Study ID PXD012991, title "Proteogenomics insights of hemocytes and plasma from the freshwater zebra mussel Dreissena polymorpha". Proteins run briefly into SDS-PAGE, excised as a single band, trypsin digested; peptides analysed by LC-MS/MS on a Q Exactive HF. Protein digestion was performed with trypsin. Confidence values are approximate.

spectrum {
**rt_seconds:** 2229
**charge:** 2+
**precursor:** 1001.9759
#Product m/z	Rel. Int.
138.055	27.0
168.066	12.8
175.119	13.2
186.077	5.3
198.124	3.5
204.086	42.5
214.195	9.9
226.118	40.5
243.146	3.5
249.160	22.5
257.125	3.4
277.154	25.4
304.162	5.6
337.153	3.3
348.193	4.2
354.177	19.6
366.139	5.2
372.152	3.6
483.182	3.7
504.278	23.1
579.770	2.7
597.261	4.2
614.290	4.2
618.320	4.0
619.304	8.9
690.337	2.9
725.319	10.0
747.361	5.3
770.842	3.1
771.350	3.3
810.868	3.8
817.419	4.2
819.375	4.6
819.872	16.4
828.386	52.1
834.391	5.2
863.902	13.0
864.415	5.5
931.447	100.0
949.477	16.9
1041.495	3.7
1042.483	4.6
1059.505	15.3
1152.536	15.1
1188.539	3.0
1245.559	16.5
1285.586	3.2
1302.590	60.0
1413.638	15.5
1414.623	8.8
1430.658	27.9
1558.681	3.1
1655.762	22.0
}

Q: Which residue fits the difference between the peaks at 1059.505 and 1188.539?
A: The peaks are 129.034 apart, matching glutamate (E) with residue mass 129.043.

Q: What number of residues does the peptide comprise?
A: It contains 19 residues.

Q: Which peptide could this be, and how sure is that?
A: YLAPQQGGEQPSGADTVER - very strong, 99%

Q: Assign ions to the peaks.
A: 175.12 y1 +R, 304.16 y2 +E, 504.28 y4 +TV, 619.30 y5 +D, 690.34 y6 +A, 747.36 y7 +G, 834.39 y8 +S, 931.45 y9 +P, 1059.51 y10 +Q, 1188.54 y11 +E, 1245.56 y12 +G, 1302.59 y13 +G, 1430.66 y14 +Q, 1655.76 y16 +PQ, 828.39 y16 2+, 863.90 y17 2+ +A, 277.15 b2 +YL, 348.19 b3 +A, 1041.50 y10-H2O, 1042.48 y10-NH3, 614.29 y12-H2O 2+, 1413.64 y14-NH3, 770.84 y15-H2O 2+, 771.35 y15-NH3 2+, 819.38 y16-H2O 2+, 819.87 y16-NH3 2+, 1152.54 b11-NH3, 249.16 a2, 198.12 int. PQ-CO, 226.12 int. PQ, 257.13 int. QQ, 354.18 int. PQQ, 372.15 int. QGGE, 597.26 int. PQQGGE

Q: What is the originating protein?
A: General vesicular transport factor p115 (DPMN_035638, A0A9D4M7N3), residues 7 to 25.

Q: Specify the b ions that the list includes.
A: b2 and b3.

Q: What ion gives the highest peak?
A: Ion: y9. m/z: 931.447. Corresponds to the last 9 residues (PSGADTVER), charge 1+.

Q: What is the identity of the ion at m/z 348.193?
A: m/z 348.193 is identified as b3, representing the first 3 residues (YLA), charge 1+.